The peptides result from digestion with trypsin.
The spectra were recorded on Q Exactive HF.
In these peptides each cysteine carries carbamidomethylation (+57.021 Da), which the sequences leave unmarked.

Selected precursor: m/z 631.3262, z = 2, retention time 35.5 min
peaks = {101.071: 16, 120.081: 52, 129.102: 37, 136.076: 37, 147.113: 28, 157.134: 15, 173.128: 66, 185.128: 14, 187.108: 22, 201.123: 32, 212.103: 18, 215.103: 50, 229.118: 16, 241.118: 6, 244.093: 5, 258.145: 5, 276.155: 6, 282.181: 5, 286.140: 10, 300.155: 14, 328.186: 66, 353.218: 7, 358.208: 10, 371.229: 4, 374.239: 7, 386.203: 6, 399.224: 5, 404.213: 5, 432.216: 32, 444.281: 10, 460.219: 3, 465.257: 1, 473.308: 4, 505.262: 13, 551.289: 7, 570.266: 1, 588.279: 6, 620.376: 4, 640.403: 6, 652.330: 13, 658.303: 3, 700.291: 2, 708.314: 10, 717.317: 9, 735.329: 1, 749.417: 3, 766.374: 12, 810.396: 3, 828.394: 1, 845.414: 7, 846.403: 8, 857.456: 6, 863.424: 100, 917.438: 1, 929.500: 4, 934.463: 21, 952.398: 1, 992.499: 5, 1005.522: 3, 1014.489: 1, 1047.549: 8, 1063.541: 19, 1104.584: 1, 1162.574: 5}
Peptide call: VDLAPNFTQEK
Chance of being right: 99%
Molecular formula: C56H88N14O19
Precursor error: +2.2 ppm
Share of listed intensity explained: 73%
Bonds covered: 10 of 10
Precursor neutral mass: 1260.638 Da
Fragment annotation: 147.113 [y1] | 276.155 [y2] | 404.213 [y3] | 505.262 [y4] | 652.330 [y5] | 766.374 [y6] | 863.424 [y7] | 432.216 [y7 2+] | 934.463 [y8] | 1047.549 [y9] | 1162.574 [y10] | 215.103 [b2] | 328.186 [b3] | 399.224 [b4] | 129.102 [y1-H2O] | 258.145 [y2-H2O] | 386.203 [y3-H2O] | 845.414 [y7-H2O] | 846.403 [y7-NH3] | 917.438 [y8-NH3] | 187.108 [a2] | 371.229 [a4] | 157.134 [int. LA-CO] | 185.128 [int. LA] | 201.123 [int. DL-CO] | 212.103 [int. PN] | 229.118 [int. DL] | 282.181 [int. LAP] | 300.155 [int. DLA] | 460.219 [int. PNFT] | 588.279 [int. PNFTQ] | 717.317 [int. PNFTQE] | 101.071 [immonium Q] | 120.081 [immonium F]